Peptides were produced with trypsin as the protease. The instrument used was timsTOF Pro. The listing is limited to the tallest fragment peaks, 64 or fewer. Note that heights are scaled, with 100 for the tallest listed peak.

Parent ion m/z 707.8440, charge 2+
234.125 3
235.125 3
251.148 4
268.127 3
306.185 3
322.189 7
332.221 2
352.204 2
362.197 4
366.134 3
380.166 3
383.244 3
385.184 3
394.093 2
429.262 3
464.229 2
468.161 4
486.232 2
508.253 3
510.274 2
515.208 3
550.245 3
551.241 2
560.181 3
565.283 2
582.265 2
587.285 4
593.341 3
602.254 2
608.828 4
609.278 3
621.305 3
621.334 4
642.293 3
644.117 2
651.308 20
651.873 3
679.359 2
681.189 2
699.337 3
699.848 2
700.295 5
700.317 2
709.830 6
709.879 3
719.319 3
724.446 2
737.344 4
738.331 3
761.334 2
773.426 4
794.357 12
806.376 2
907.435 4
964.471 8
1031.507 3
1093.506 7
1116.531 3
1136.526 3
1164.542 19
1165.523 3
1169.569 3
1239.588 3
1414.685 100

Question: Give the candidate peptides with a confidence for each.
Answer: LHAEGLGVSSDSDK - 0.99

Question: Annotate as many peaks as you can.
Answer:
| m/z | ion |
|---|---|
| 251.148 | b2 |
| 322.189 | b3 |
| 508.253 | b5 |
| 551.241 | y5 |
| 593.341 | a6 |
| 621.334 | b6 |
| 642.293 | y13-H2O^2+ |
| 651.308 | y13^2+ |
| 699.337 | prec-NH3^2+ |
| 719.319 | y7-H2O |
| 737.344 | y7 |
| 794.357 | y8 |
| 907.435 | y9 |
| 964.471 | y10 |
| 1093.506 | y11 |
| 1164.542 | y12 |
| 1414.685 | prec |

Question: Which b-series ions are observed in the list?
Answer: b2, b3, b5 and b6.

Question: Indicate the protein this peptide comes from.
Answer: Tetratricopeptide repeat family protein (CCNA_02120, A0A0H3C9K2), residues 198 to 211.